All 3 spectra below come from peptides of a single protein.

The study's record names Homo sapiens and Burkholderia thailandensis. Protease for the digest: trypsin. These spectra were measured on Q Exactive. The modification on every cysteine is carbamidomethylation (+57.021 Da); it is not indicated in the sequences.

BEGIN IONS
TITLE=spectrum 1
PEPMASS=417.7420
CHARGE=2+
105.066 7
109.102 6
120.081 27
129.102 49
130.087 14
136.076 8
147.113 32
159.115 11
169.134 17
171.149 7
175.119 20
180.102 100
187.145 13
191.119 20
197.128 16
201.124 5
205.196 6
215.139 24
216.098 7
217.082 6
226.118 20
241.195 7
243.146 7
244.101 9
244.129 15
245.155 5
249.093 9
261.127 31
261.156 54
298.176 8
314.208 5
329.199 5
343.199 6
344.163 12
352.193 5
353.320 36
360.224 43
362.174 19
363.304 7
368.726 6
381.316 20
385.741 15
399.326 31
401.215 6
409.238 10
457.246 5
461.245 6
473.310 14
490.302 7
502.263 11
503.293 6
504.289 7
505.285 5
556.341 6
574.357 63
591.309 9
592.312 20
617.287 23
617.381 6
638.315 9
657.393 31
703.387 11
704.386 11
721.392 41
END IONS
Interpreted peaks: 147.113 is y1 +K | 261.156 is y2 +N | 360.224 is y3 +V | 473.310 is y4 +I | 574.357 is y5 +T | 721.392 is y6 +M(+15.99) | 261.127 is b2 +IM(+15.99) | 362.174 is b3 +T | 129.102 is y1-H2O | 130.087 is y1-NH3 | 243.146 is y2-H2O | 244.129 is y2-NH3 | 343.199 is y3-NH3 | 556.341 is y5-H2O | 657.393 is y6-CH4SO | 703.387 is y6-H2O | 352.193 is y6-H2O 2+ | 197.128 is b2-CH4SO | 298.176 is b3-CH4SO | 344.163 is b3-H2O | 457.246 is b4-H2O | 385.741 is precursor-CH4SO 2+ | 314.208 is TIV internal | 461.245 is M(+15.99)TIV internal
Sequence: IM(+15.99)TIVNK [99%]

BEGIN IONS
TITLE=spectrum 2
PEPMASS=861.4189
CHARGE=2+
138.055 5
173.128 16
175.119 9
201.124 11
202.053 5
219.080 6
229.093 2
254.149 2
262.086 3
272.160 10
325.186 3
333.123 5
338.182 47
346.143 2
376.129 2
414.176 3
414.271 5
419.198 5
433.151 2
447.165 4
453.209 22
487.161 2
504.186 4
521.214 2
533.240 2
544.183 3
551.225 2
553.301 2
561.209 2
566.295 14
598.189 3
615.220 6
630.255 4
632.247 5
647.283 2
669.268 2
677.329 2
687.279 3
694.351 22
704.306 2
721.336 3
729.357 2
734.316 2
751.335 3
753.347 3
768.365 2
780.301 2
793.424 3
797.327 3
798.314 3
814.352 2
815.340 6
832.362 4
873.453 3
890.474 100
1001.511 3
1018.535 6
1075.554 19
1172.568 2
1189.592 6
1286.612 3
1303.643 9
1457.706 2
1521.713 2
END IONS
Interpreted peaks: 175.119 is y1 +R | 338.182 is y2 +Y | 453.209 is y3 +D | 566.295 is y4 +I | 694.351 is y5 +Q | 793.424 is y6 +V | 890.474 is y7 +P | 1018.535 is y8 +Q | 1075.554 is y9 +G | 1189.592 is y10 +N | 1303.643 is y11 +N | 1521.713 is y13 +AM(+15.99) | 201.124 is b2 +TV | 272.160 is b3 +A | 419.198 is b4 +M(+15.99) | 533.240 is b5 +N | 647.283 is b6 +N | 704.306 is b7 +G | 832.362 is b8 +Q | 677.329 is y5-NH3 | 873.453 is y7-NH3 | 1001.511 is y8-NH3 | 1172.568 is y10-NH3 | 1286.612 is y11-NH3 | 1457.706 is y13-CH4SO | 254.149 is b3-H2O | 630.255 is b6-NH3 | 687.279 is b7-NH3 | 768.365 is b8-CH4SO | 814.352 is b8-H2O | 815.340 is b8-NH3 | 173.128 is a2 | 219.080 is AM(+15.99) internal | 229.093 is NN internal | 262.086 is M(+15.99)N internal | 325.186 is QPV internal | 333.123 is AM(+15.99)N internal | 376.129 is M(+15.99)NN internal | 414.176 is NNGQ internal | 433.151 is M(+15.99)NNG internal | 447.165 is AM(+15.99)NN internal | 553.301 is PVQID internal
Sequence: TVAM(+15.99)NNGQPVQIDYR [99%]

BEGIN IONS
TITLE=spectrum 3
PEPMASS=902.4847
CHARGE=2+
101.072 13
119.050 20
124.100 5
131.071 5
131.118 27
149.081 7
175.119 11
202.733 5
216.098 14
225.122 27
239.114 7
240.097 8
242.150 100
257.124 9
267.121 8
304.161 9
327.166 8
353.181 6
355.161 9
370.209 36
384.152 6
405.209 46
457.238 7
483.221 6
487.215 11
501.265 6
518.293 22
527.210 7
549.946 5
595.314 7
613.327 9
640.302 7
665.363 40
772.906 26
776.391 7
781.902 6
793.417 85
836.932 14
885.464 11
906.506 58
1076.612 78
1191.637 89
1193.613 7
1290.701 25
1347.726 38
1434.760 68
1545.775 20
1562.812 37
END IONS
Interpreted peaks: 175.119 is y1 +R | 304.161 is y2 +E | 405.209 is y3 +T | 518.293 is y4 +L | 665.363 is y5 +F | 793.417 is y6 +Q | 906.506 is y7 +I | 1076.612 is y9 +GL | 1191.637 is y10 +D | 1290.701 is y11 +V | 1347.726 is y12 +G | 1434.760 is y13 +S | 1562.812 is y14 +Q | 781.902 is y14 2+ | 242.150 is b2 +IQ | 370.209 is b3 +Q | 457.238 is b4 +S | 613.327 is b6 +GV | 501.265 is y4-NH3 | 776.391 is y6-NH3 | 1545.775 is y14-NH3 | 772.906 is y14-H2O 2+ | 836.932 is y15-H2O 2+ | 225.122 is b2-NH3 | 353.181 is b3-NH3 | 595.314 is b6-H2O | 216.098 is QS internal | 257.124 is QQ internal | 101.072 is imm. Q
Sequence: IQQSGVDGLIQFLTER [99%]

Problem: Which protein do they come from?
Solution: Toluene tolerance, Ttg2 family protein (C7S16_3991, A0AAW9CYM8, Burkholderia thailandensis).

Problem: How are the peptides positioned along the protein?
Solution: IMTIVNK (58-64), TVAMNNGQPVQIDYR (138-152), IQQSGVDGLIQFLTER (184-199).

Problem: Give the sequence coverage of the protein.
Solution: Covered residues: 38/210 (18%).